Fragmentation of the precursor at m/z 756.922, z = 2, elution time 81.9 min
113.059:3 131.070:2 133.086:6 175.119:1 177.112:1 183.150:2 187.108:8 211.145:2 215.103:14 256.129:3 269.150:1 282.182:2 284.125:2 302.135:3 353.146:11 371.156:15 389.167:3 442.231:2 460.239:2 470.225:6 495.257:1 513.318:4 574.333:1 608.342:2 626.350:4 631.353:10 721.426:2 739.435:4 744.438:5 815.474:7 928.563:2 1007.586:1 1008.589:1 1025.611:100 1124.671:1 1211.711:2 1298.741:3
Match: DVSSVPLAIGLTGQR
Confidence: 99%
Lower-ranked matches: n/a
Monoisotopic mass: 1511.8308 Da
Cleavages seen: 10 of 14
From protein: RNA-binding protein 39 (RBM39, Q14498)
Location: 203-217
Precursor neutral mass: 1511.829 Da
Stretches of unproven order: D1-V2, L11-Q14
Marked peaks:
- 175.119: y1
- 183.150: internal PL-CO
- 187.108: a2
- 211.145: internal PL
- 215.103: b2
- 282.182: internal PLA
- 284.125: b3-H2O
- 302.135: b3
- 371.156: b4-H2O
- 389.167: b4
- 470.225: b5-H2O
- 574.333: y5
- 631.353: y6
- 744.438: y7
- 815.474: y8
- 928.563: y9
- 1008.589: y10-NH3
- 1025.611: y10
- 1124.671: y11
- 1211.711: y12
- 1298.741: y13

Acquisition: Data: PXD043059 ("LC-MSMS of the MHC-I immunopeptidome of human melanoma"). Sample organism: Homo sapiens. Sample conditions: extract: MHC class I immunoprecipitated peptides. There was no protease digestion in this experiment. The peptides were measured on orbitrap.